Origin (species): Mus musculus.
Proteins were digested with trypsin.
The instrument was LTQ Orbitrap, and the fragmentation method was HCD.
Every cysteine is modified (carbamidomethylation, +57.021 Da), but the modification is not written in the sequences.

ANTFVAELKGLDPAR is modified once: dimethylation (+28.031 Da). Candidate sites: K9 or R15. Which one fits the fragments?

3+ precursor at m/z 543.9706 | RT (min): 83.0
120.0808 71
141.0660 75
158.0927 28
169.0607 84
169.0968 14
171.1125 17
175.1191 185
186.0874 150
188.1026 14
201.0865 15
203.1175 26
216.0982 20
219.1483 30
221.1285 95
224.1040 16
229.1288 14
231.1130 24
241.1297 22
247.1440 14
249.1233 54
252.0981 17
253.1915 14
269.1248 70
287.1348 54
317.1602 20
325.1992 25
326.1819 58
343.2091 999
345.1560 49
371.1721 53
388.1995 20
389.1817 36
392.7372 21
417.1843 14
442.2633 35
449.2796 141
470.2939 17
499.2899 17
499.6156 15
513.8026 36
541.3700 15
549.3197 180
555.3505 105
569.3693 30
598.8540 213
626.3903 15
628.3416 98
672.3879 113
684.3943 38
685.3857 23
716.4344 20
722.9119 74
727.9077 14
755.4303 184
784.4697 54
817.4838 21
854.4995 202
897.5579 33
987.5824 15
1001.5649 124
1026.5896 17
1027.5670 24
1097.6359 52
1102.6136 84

Position of the modification: K9. Written out: ANTFVAELK(me2)GLDPAR. What is seen for y1 at 175.1191, y3 at 343.2091 and y6 at 628.3416 fits K9 and does not fit R15.

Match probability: 0.90
Marked peaks:
120.08 imm. F
158.09 a2
169.06 b2-NH3
169.10 internal PA
171.11 internal VA
175.12 y1
186.09 b2
188.10 internal NT-CO
201.09 internal AE
216.10 internal NT
219.15 internal FV-CO
221.13 internal TF-CO
229.13 y2-NH3
231.11 internal TF-H2O
247.14 internal FV
249.12 internal TF
269.12 b3-H2O
287.13 b3
325.20 y3-H2O
326.18 y3-NH3
343.21 y3
392.74 y7++
442.26 internal K(me2)GLD
449.28 y8++
470.29 internal AELK(me2)
513.80 y9++
549.32 y10++
598.85 y11++
628.34 y6
672.39 y12++
722.91 y13++
784.47 y7
897.56 y8
1026.59 y9
1097.64 y10